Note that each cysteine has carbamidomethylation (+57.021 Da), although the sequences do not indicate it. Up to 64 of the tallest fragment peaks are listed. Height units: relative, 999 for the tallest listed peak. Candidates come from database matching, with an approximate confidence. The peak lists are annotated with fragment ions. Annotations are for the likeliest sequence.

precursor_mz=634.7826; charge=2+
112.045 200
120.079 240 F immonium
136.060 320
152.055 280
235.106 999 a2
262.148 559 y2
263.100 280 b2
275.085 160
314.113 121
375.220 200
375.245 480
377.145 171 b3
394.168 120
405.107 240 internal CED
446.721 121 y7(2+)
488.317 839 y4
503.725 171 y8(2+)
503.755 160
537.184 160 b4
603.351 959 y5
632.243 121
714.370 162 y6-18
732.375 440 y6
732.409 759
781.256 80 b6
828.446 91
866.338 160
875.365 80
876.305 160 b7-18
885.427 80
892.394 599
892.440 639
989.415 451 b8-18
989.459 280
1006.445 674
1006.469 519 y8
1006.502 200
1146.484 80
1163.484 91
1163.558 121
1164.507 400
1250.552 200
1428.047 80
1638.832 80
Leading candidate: DFNCEDIISR [99%]
Modifications: only the fixed ones
Precursor error: +0.3 ppm
Explained intensity: 49%
Cleavages seen: 6 of 9
Neutral mass: 1267.551 Da

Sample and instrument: The origin of the sample is Escherichia coli. Sample details: extract: phosphopeptide enrichment. The digesting enzyme was trypsin. Instrument = TripleTOF 5600.